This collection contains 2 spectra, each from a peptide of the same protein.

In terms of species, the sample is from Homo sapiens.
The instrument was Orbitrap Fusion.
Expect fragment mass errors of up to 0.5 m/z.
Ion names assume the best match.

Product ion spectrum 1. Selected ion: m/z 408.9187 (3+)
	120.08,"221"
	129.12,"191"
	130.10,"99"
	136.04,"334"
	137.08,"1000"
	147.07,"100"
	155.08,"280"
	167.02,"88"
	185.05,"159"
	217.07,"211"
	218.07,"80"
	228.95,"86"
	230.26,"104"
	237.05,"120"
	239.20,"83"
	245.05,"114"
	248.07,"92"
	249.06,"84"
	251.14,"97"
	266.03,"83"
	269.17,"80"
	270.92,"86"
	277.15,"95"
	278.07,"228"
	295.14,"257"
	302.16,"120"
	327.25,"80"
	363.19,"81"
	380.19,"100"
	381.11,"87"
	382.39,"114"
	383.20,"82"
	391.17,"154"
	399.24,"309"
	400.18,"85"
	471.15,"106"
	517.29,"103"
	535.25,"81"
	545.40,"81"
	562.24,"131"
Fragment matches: 155.08 y1+; 302.16 y2+; 399.24 y3+; 535.25 y4+; 295.14 b2+; 562.24 b5+; 137.08 y1-H2O+; 517.29 y4-H2O+; 277.15 b2-H2O+; 278.07 b2-NH3+; 391.17 b3-NH3+; 380.19 a3+; 120.08 immonium F; 400.18 y3+ iso1
Best hit: QR[Label:13C(6)15N(4)]LPGQK[Label:13C(6)15N(2)]PFK[Label:13C(6)15N(2)]
P(correct): 99%

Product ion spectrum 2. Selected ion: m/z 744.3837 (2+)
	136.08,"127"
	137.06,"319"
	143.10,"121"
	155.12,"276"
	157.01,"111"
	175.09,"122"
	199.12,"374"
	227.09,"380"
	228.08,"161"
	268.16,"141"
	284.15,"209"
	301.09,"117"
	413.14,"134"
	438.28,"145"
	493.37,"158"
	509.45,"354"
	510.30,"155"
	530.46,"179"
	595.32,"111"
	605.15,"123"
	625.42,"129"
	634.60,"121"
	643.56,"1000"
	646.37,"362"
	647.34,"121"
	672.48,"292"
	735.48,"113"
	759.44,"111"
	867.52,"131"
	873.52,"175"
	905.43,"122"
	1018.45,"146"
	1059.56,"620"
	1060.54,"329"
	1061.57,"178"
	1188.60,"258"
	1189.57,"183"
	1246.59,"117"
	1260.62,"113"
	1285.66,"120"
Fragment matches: 155.12 y1+; 268.16 y2+; 438.28 y4+; 509.45 y5+; 646.37 y6+; 759.44 y7+; 873.52 y8+; 1059.56 y10+; 530.46 y10++; 1188.60 y11+; 595.32 y11++; 1285.66 y12+; 643.56 y12++; 137.06 y1-H2O+; 175.09 a2+; 735.48 parent-H2O++; 510.30 y5+ iso1; 647.34 y6+ iso1; 1060.54 y10+ iso1; 1189.57 y11+ iso1
Best hit: SDPEGENIHAGLLK[Label:13C(6)15N(2)]
P(correct): 99%

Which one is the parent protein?
Pyridoxal-dependent decarboxylase domain-containing protein 1 (PDXDC1, Q6P996).

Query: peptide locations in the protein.
SDPEGENIHAGLLK (537-550), QRLPGQKPFK (699-708).

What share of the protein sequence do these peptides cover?
Coverage 3% (24/788 residues).